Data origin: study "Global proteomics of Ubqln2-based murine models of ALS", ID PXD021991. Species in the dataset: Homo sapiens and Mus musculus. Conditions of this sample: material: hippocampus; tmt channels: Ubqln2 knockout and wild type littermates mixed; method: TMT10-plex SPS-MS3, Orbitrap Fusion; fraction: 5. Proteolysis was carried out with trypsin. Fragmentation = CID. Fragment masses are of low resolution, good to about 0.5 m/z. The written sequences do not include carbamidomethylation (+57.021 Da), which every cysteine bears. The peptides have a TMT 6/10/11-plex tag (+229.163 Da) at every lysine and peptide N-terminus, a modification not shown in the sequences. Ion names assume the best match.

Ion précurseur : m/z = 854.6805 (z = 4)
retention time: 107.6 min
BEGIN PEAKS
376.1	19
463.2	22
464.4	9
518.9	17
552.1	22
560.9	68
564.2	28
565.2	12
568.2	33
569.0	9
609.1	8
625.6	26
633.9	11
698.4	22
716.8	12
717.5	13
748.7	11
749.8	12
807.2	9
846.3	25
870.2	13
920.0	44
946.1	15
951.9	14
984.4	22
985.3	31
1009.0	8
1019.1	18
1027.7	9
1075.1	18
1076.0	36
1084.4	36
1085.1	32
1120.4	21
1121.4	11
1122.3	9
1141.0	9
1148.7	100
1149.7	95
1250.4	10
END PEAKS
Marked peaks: 376.1 y1, 463.2 y2, 464.4 y2 13C, 518.9 b7++, 560.9 y8++, 564.2 y3, 565.2 y3 13C, 568.2 b8++, 633.9 b9++, 698.4 b10++, 748.7 b11++, 807.2 y5, 870.2 b13++, 920.0 b14++, 984.4 b15++, 1027.7 b16++, 1075.1 b17-H2O++ or y17++, 1084.4 b17++, 1120.4 y8, 1121.4 y8 13C, 1141.0 y18++, 1148.7 b18++
Top hit: HVIAEQEVMETNQVESIEPSENETSK (confident, 99%)
Mods: only the fixed ones
Molecular formula: C138[13C]8H237N35[15N]2O54S
Calculated monoisotopic mass: 3414.6866 Da
Mass error: +1.8 ppm
Share of listed intensity explained: 58%
Backbone bonds with an ion: 15 of 25
From protein: Pinin (Pnn, O35691)
Location: 397-422
Protein's organism: Mus musculus
Neutral mass: 3414.693 Da
Residues the ladder does not order: H1-E7, N12-Q13, P19-E21, N22-E23